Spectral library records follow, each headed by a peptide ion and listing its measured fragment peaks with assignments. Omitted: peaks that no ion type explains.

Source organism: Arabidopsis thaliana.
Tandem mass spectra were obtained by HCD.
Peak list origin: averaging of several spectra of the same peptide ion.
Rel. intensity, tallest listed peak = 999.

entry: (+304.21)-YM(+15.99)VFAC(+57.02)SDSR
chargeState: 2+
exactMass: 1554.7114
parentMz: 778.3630
mz: [158.092, 175.119, 245.125, 262.151, 305.210, 363.098, 440.275, 464.214, 468.272, 551.308, 615.312, 624.247, 650.375, 695.278, 842.350, 941.409, 1024.452]
rel: [105, 304, 93, 999, 89, 58, 119, 38, 154, 120, 50, 36, 56, 73, 106, 65, 109]
ann: ["y1-NH3", "y1", "y2-NH3", "y2", "intact tag", "int C(+57.02)SD", "a1", "y4", "b1", "b2-CH4SO", "b2", "y5", "b3-CH4SO", "y6", "y7", "y8", "y9-CH4SO"]
Probability correct: 99%

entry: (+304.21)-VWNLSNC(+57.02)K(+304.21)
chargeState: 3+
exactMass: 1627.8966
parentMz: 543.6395
mz: [133.042, 159.091, 305.209, 376.281, 404.277, 451.314, 562.361, 590.356, 611.342, 704.398, 725.386]
rel: [102, 482, 214, 159, 999, 339, 83, 141, 112, 340, 54]
ann: ["C(cam) immonium", "W immonium", "intact tag", "a1", "b1", "y1", "a2", "b2", "y2", "b3", "y3"]
Probability correct: 99%

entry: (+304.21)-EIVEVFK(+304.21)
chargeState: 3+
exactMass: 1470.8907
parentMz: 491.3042
mz: [102.054, 201.123, 229.117, 305.208, 406.255, 434.250, 451.312, 519.338, 547.334, 598.381, 646.403, 697.456, 775.443]
rel: [71, 62, 41, 46, 60, 999, 339, 89, 498, 217, 134, 18, 111]
ann: ["E immonium", "int VE-CO", "int VE", "intact tag", "a1", "b1", "y1", "a2", "b2", "y2", "b3", "y3", "b4"]
Probability correct: 99%